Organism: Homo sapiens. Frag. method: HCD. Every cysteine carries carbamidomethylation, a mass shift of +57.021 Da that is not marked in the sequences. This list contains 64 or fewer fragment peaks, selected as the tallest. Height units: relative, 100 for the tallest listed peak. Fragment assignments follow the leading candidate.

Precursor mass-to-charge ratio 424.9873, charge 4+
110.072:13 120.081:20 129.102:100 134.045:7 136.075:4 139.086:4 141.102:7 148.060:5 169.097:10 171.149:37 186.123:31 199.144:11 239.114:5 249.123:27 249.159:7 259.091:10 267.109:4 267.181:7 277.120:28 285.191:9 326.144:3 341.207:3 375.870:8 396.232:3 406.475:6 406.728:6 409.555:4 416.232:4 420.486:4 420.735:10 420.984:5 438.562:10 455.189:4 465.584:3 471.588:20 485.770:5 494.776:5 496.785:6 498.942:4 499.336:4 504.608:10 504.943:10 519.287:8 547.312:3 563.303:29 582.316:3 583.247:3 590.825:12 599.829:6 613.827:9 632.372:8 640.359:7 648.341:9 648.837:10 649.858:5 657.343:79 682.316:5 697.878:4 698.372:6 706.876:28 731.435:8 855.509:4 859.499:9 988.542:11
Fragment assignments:
y1 +N(+0.98) 134.045
y4 +RTK 519.287
y5 +L 632.372
y6 +V 731.435
y7 +Q 859.499
y8 +E 988.542
y8++ 494.776
y9++ +H 563.303
y9+++ 375.870
y10++ +T 613.827
y10+++ 409.555
y11++ +S 657.343
y11+++ 438.562
y12++ +V 706.876
y12+++ 471.588
y13+++ +V 504.608
y14+++ +K 547.312
b2 +GK 186.123
b3 +V 285.191
y8-H2O++ 485.770
y11-H2O++ 648.341
y12-H2O++ 697.878
b2-NH3 169.097
b3-H2O 267.181
precursor-H2O++++ 420.486
precursor-NH3++++ 420.735
int(VV-CO) 171.149
int(VV) 199.144
int(TH) 239.114
int(HE) 267.109
int(STH) 326.144
int(STHE) 455.189
int(LRTK) 499.336
Imm-H 110.072
precursor-NH3++++ iso1 420.984
y13+++ iso1 504.943
y11-H2O++ iso1 648.837
Matches:
1. GKVVSTHEQVLRTKN(+0.98) (confidence 99%)
PTMs: deamidation on N15
Formula: C72H125N23O24
From protein: Keratin, type I cytoskeletal 14 (KRT14, P02533)
Location: 458-472
Precursor neutral mass: 1695.920 Da